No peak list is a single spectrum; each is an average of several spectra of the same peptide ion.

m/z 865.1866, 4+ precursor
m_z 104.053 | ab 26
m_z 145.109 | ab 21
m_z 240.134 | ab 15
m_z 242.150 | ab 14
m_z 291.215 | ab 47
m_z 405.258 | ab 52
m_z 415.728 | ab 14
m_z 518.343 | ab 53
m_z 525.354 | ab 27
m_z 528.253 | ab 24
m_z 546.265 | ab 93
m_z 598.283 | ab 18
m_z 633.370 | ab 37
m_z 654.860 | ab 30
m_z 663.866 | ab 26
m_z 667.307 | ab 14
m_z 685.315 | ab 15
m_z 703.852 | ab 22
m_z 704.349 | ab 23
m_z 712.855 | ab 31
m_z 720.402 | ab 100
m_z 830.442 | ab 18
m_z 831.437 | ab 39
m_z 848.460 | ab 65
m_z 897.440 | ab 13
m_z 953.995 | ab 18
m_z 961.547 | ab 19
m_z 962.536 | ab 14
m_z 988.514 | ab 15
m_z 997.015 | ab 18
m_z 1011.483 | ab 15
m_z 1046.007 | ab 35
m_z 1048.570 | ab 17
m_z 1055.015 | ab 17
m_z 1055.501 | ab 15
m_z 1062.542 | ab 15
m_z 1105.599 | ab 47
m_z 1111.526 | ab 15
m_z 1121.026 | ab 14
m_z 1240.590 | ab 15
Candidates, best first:
1. (itraq4)-TGSSS(ph)PPGGLSK(itraq4)PGSQLDSMLGSLQSDLNK(itraq4) [uncertain, 60%]
2. (itraq4)-TGSS(ph)SPPGGLSK(itraq4)PGSQLDSMLGSLQSDLNK(itraq4) [outside chance, 25%]
3. (itraq4)-TGS(ph)SSPPGGLSK(itraq4)PGSQLDSMLGSLQSDLNK(itraq4) [outside chance, 10%]
Positional isomers that this scan does not fully resolve.
From protein: Paxillin (Pxn, Q8VI36)
Fragment ions (top candidate):
m_z 104.053 | ab 26 | id immonium M
m_z 145.109 | ab 21 | id cleaved tag
m_z 240.134 | ab 15 | id none
m_z 242.150 | ab 14 | id internal-QL
m_z 291.215 | ab 47 | id y1
m_z 405.258 | ab 52 | id y2
m_z 415.728 | ab 14 | id y6-18^2
m_z 518.343 | ab 53 | id y3
m_z 525.354 | ab 27 | id none
m_z 528.253 | ab 24 | id none
m_z 546.265 | ab 93 | id b5-98
m_z 598.283 | ab 18 | id internal-PGSQLD
m_z 633.370 | ab 37 | id y4
m_z 654.860 | ab 30 | id none
m_z 663.866 | ab 26 | id b12-98^2
m_z 667.307 | ab 14 | id none
m_z 685.315 | ab 15 | id none
m_z 703.852 | ab 22 | id b12-18^2
m_z 704.349 | ab 23 | id b12-17^2
m_z 712.855 | ab 31 | id b12^2
m_z 720.402 | ab 100 | id y5
m_z 830.442 | ab 18 | id y6-18
m_z 831.437 | ab 39 | id y6-17
m_z 848.460 | ab 65 | id y6
m_z 897.440 | ab 13 | id b16^2
m_z 953.995 | ab 18 | id none
m_z 961.547 | ab 19 | id y7
m_z 962.536 | ab 14 | id y7 13C
m_z 988.514 | ab 15 | id none
m_z 997.015 | ab 18 | id none
m_z 1011.483 | ab 15 | id none
m_z 1046.007 | ab 35 | id b19-18^2
m_z 1048.570 | ab 17 | id y8
m_z 1055.015 | ab 17 | id b19^2
m_z 1055.501 | ab 15 | id b19^2 13C
m_z 1062.542 | ab 15 | id none
m_z 1105.599 | ab 47 | id y9
m_z 1111.526 | ab 15 | id b20-18^2
m_z 1121.026 | ab 14 | id none
m_z 1240.590 | ab 15 | id b23-17^2

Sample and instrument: The sample under study is from Mus musculus. Note that fragmentation was by HCD.